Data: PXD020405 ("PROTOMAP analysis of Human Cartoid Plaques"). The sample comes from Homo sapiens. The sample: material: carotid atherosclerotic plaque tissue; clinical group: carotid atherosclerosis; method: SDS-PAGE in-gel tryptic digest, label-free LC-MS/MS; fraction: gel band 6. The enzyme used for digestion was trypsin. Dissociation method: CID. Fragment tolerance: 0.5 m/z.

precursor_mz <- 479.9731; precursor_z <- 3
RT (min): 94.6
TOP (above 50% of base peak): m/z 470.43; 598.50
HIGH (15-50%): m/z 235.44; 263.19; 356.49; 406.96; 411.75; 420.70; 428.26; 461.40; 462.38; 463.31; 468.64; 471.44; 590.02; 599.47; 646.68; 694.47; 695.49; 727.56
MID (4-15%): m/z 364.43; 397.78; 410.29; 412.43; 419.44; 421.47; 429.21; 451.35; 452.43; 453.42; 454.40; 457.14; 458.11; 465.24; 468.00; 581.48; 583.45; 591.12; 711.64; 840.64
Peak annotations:
m/z 470.43: y4
m/z 598.50: y5 +Q
m/z 711.64: y6 +L
m/z 356.49: y6++
m/z 428.26: y8++ +GS
m/z 583.45: b5
m/z 727.56: b7 +GS
m/z 364.43: b7++
m/z 840.64: b8 +L
m/z 420.70: b8++
m/z 646.68: b12++
m/z 453.42: y4-NH3
m/z 590.02: b11++ or y11-H2O++
m/z 471.44: y4 isotope
m/z 599.47: y5 isotope
Call: IKVIEGSLQPIIK
Confidence in the match: near certain, 99%
Next best: none found
Modified residues: none; Theoretical neutral mass: 1436.8967 Da; Precursor mass error: +0.6 ppm; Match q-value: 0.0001; From protein: Periostin (POSTN, Q15063); Precursor neutral mass: 1436.897 Da; Order taken from the database: I1-E5, G6-S7, P10-I12